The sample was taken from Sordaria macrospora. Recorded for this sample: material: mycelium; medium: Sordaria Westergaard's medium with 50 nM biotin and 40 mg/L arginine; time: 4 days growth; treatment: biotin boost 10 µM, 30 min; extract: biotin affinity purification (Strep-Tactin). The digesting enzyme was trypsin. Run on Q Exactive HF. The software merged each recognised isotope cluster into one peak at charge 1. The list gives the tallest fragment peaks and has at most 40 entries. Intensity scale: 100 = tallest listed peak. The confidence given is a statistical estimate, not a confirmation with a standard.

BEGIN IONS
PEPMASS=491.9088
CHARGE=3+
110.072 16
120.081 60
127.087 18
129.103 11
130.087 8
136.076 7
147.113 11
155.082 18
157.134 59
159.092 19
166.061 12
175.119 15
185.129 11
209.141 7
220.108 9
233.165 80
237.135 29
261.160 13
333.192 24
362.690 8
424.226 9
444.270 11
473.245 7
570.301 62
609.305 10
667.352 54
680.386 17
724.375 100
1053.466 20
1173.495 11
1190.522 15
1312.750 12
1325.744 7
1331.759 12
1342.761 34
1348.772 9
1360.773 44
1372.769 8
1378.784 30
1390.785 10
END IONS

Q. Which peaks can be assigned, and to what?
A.
H immonium 110.07
F immonium 120.08
y1-H2O 129.10
y1-NH3 130.09
y1 147.11
a2 157.13
W immonium 159.09
b2 185.13
y2 333.19
y4 609.31
y8 1053.47
y9-NH3 1173.50
y9 1190.52

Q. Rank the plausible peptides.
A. AIVHSQNDFEWK (prob. 99%)